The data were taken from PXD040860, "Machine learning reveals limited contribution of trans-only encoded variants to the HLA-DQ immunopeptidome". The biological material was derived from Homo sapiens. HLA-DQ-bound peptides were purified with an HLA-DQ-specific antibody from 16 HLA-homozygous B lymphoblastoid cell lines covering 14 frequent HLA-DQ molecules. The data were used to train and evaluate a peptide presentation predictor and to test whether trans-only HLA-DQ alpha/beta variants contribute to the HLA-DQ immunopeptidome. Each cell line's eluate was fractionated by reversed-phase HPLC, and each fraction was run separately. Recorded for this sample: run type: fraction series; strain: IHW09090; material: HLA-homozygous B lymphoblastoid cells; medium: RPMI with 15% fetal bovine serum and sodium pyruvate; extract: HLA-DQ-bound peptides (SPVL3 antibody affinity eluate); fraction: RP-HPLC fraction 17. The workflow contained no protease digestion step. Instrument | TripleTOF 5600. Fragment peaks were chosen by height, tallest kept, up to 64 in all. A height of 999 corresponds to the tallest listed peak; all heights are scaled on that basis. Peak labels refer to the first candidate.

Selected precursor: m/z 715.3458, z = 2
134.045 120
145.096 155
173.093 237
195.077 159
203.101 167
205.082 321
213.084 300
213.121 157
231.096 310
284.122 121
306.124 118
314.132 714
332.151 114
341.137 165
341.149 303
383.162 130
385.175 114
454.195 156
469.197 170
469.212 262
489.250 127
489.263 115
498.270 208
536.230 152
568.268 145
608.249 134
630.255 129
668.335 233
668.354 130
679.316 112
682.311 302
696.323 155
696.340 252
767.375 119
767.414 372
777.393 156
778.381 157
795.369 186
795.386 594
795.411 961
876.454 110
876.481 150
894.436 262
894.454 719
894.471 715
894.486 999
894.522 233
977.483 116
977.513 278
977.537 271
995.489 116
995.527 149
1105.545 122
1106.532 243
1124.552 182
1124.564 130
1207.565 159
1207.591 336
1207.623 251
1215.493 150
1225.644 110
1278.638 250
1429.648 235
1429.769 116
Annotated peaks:
134.045 → y1 +D
205.082 → y2 +A
306.124 → y3 +T
536.230 → y5 +TE
568.268 → b5
682.311 → b7 +GG
795.411 → b8 +L
894.471 → b9 +V
995.527 → b10 +T
1124.564 → b11 +E
777.393 → b8-H2O
778.381 → b8-NH3
876.454 → b9-H2O
977.513 → b10-H2O
1106.532 → b11-H2O
1207.591 → b12-H2O
1278.638 → b13-H2O
341.149 → int. PQD
Interpretation: VPQDQGGLVTETAD
Confidence: 99%
Alternative assignments: none in contention
Mods: none
Chemical formula: C59H96N16O25
Explained intensity: 32%
Bond coverage: 8 of 13
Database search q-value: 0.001
Organism: Homo sapiens
Neutral mass: 1428.677 Da
Order not fixed by the main ion series: V1-Q5